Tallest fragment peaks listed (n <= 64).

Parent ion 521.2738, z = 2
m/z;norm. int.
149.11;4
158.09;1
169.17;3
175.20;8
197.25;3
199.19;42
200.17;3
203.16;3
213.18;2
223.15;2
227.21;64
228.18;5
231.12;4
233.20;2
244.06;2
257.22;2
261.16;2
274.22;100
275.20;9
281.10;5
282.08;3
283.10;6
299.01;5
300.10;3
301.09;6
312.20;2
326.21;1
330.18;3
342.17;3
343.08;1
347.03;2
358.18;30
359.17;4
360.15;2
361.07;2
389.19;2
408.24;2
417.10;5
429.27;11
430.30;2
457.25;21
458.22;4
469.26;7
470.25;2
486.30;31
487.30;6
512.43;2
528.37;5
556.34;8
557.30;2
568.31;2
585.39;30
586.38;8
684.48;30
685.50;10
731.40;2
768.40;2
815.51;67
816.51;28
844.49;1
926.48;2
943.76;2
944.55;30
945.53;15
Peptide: PEMVVPDVR
Conf.: confident, 99%
PTMs: none | Elemental formula: C45H76N12O14S | Calculated mass: 1040.5325 Da | Precursor mass error: +0.6 ppm | Source protein: Periaxin (Prx, O55103) | Protein positions: 483-491 | Protein's organism: Mus musculus | Peptide ends: one end was not made by the enzyme
Annotation:
- 175.20: y1
- 199.19: a2
- 227.21: b2
- 257.22: y2-17
- 274.22: y2
- 330.18: a3
- 358.18: b3
- 359.17: b3 isotope
- 429.27: a4
- 457.25: b4
- 458.22: b4 isotope
- 469.26: y4-17
- 470.25: y4-17 isotope
- 486.30: y4
- 487.30: y4 isotope
- 512.43: precursor-18^2
- 528.37: a5
- 556.34: b5
- 557.30: b5 isotope
- 585.39: y5
- 586.38: y5 isotope
- 684.48: y6
- 685.50: y6 isotope
- 768.40: b7
- 815.51: y7
- 816.51: y7 isotope
- 926.48: y8-18
- 944.55: y8
- 945.53: y8 isotope

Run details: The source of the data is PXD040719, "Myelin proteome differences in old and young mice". The sample material stems from Mus musculus. Sample details: strain: C57BL/6J; material: sciatic nerve myelin fraction (pooled nerves); extract: myelin isolated by sucrose gradient ultracentrifugation. Enzymatic digestion was performed using trypsin. Mass spectrometer Orbitrap Fusion Lumos, fragmentation HCD. Expect fragment mass errors of up to 0.5 m/z.